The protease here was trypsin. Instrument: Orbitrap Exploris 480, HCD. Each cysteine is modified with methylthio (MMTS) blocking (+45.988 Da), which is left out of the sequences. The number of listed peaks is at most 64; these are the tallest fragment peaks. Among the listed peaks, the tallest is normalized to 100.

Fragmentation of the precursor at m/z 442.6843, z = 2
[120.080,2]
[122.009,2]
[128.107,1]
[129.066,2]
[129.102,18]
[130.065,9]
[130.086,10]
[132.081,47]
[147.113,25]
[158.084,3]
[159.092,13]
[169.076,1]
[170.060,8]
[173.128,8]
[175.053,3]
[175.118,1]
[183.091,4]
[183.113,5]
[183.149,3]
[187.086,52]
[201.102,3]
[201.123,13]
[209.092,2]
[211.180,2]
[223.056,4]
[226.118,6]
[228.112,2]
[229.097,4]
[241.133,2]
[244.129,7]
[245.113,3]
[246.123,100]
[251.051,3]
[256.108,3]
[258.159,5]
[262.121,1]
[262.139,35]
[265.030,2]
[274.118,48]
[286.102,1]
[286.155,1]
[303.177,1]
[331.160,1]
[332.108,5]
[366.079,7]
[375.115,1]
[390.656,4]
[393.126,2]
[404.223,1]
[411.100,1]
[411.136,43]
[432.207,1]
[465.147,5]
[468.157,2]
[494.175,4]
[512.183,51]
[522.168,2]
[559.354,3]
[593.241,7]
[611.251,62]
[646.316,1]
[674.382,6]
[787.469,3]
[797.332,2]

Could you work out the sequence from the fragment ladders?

The uncharged mass of the precursor at m/z 442.6843 (2+) is 883.354 Da.

Stepping through the y ions from the C-terminus, beginning from water plus a proton (19.018):
y1 147.113: +128.095 = K
y2 262.139: +115.026 = D
y3 411.136: +148.997 = C(+45.99)
y4 512.183: +101.047 = T
y5 611.251: +99.068 = V
y6 797.332: +186.081 = W
MH+ - last y ion: 87.03 = S

SWVTCDK is the matched peptide, and its calculated mass is 883.357 Da.

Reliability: 0.99
What each peak is: 129.102: y1-H2O, 130.086: y1-NH3, 147.113: y1, 159.092: imm(W), 173.128: int VT-CO, 183.113: int VT-H2O, 201.123: int VT, 223.056: int TC-CO, 244.129: y2-H2O, 245.113: y2-NH3, 246.123: a2, 251.051: int TC, 256.108: b2-H2O, 258.159: int WV-CO, 262.139: y2, 265.030: int CD, 274.118: b2, 286.155: int WV, 366.079: int TCD, 390.656: y6-NH3(2+), 393.126: y3-H2O, 411.136: y3, 465.147: int VTCD, 494.175: y4-H2O, 512.183: y4, 593.241: y5-H2O, 611.251: y5, 797.332: y6